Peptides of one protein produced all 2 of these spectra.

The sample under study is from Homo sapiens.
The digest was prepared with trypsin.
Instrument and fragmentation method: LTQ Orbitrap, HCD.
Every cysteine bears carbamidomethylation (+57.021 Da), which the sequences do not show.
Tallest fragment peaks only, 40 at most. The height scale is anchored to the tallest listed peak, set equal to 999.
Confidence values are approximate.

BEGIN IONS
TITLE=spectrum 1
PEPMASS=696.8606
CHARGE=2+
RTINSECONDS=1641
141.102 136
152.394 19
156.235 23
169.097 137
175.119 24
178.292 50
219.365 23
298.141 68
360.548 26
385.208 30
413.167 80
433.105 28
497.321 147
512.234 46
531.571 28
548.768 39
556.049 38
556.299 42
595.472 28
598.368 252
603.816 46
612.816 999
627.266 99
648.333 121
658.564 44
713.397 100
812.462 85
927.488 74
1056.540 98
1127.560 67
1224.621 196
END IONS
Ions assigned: a2 = 141.102, b2 = 169.097, int. PAE = 298.141, int. PAED = 413.167, y4 = 497.321, int. PAEDV = 512.234, y5 = 598.368, y11++ = 612.816, int. PAEDVD = 627.266, y12++ = 648.333, y6 = 713.397, y7 = 812.462, y8 = 927.488, y9 = 1056.540, y10 = 1127.560, y11 = 1224.621
Ranked matches:
  PAPAEDVDTPPRK (confidence 99%)

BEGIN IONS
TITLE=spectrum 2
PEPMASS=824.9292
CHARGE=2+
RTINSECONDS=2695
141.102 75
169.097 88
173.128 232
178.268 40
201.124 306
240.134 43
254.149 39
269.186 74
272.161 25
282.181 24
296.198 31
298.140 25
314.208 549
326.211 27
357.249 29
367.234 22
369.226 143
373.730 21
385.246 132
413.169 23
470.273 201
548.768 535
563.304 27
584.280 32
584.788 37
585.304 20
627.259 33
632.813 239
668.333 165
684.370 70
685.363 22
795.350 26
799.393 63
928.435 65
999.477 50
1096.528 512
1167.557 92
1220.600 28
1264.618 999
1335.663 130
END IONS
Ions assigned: int. AP-CO = 141.102, int. AP = 169.097, a2 = 173.128, b2 = 201.124, int. APA = 240.134, int. IAP = 282.181, b3-H2O = 296.198, int. PAE = 298.140, b3 = 314.208, a4 = 357.249, b4-H2O = 367.234, y3 = 369.226, b4 = 385.246, int. PAED = 413.169, y4 = 470.273, y10++ = 548.768, y5 = 585.304, int. PAEDVD = 627.259, y12++ = 632.813, y13++ = 668.333, y6 = 684.370, y7 = 799.393, y8 = 928.435, y9 = 999.477, y10 = 1096.528, y11 = 1167.557, y12 = 1264.618, y13 = 1335.663
Ranked matches:
  SIIAPAPAEDVDTPPR (confidence 99%)

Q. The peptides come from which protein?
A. Histone-lysine N-methyltransferase EZH2 (EZH2, Q15910).

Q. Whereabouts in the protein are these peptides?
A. SIIAPAPAEDVDTPPR (475-490), PAPAEDVDTPPRK (479-491).

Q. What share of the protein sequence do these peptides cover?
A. Residues covered: 17; residues in the protein: 746; coverage: 2%.